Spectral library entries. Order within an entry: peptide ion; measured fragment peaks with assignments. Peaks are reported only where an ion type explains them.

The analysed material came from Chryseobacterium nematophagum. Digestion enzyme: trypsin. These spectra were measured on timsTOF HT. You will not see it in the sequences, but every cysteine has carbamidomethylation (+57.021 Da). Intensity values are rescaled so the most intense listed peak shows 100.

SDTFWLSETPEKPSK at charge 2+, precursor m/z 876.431
331.201	1	y3+
433.172	1	b4-H2O+
459.296	2	y4+
609.268	3	a5+
637.264	5	b5+
685.383	6	y6+
722.357	1	a6+
750.346	2	b6+
786.439	4	y7+
915.466	2	y8+
1002.512	11	y9+
1067.471	2	b9+
1115.593	5	y10+
1549.798	3	y13+
1751.852	100	parent+
Probability correct: 0.99